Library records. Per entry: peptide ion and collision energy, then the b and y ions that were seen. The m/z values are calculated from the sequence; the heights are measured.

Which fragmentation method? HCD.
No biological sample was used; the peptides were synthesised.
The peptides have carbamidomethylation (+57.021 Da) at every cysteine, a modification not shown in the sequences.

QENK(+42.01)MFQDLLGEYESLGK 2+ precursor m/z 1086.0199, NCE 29
{147.1128, 7} y1
{204.1343, 53} y2
{258.1085, 16} b2
{317.2183, 21} y3
{372.1514, 49} b3
{404.2504, 63} y4
{533.2930, 22} y5
{542.2569, 42} b4
{673.2974, 15} b5
{696.3563, 54} y6
{825.3989, 9} y7
{882.4203, 100} y8
{995.5044, 47} y9
{1063.4513, 6} b8
{1108.5885, 35} y10
{1223.6154, 39} y11
{1351.6740, 38} y12
{1498.7424, 47} y13
{1629.7828, 23} y14

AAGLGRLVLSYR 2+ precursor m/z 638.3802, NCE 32
{143.0815, 25} b2
{175.1190, 100} y1
{200.1030, 45} b3
{313.1870, 10} b4
{338.1823, 14} y2
{369.7347, 2} b8 2+
{370.2085, 1} b5
{425.2143, 31} y3
{426.2767, 3} b9 2+
{453.7796, 3} y7 2+
{469.7927, 2} b10 2+
{482.2903, 7} y8 2+
{526.3096, 21} b6
{538.2984, 39} y4
{538.8324, 5} y9 2+
{567.3431, 11} y10 2+
{602.8617, 8} y11 2+
{637.3668, 43} y5
{738.4621, 26} b8
{750.4509, 53} y6
{851.5461, 36} b9
{938.5782, 33} b10
{1101.6415, 36} b11

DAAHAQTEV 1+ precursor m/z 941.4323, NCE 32
{348.1765, 4} y3
{395.1674, 94} b4
{466.2045, 100} b5
{476.2351, 2} y4
{594.2631, 57} b6
{684.3311, 21} y6
{695.3107, 21} b7
{755.3682, 6} y7
{824.3533, 22} b8
{826.4053, 3} y8